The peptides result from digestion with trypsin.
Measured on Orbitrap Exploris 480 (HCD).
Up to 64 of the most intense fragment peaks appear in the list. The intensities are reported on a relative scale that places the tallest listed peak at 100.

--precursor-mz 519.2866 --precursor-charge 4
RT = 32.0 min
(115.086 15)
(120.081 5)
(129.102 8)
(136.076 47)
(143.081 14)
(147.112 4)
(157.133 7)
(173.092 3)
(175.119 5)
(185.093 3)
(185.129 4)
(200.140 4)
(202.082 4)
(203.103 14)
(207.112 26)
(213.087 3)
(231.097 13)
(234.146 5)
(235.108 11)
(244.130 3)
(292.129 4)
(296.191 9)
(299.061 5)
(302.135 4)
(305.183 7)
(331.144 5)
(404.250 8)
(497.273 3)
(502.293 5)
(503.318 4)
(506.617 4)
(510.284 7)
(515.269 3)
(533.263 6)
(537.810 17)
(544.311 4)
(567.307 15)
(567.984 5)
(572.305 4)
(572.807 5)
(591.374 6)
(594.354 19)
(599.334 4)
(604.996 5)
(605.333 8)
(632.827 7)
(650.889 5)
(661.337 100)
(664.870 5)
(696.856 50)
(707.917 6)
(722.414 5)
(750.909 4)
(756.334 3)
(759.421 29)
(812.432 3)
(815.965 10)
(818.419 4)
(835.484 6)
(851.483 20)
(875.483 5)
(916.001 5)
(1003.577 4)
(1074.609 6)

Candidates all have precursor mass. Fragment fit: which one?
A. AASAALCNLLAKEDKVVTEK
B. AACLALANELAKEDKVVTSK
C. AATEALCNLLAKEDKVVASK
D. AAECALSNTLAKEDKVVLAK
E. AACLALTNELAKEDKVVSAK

Best fit: C

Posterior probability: 0.99
Annotated peaks:
ion	m/z
y1	147.112
y2	234.146
y3	305.183
y4	404.250
y5	503.318
y8	875.483
y9	1003.577
y9++	502.293
y10	1074.609
y10++	537.810
y11++	594.354
y12++	650.889
y13++	707.917
y14++	759.421
y14+++	506.617
y15++	815.965
y15+++	544.311
y16++	851.483
y16+++	567.984
y17++	916.001
b2	143.081
b3	244.130
y1-H2O	129.102
y14-NH3++	750.909
b8-H2O	756.334
a2	115.086
int ATE	302.135
int LCN	331.144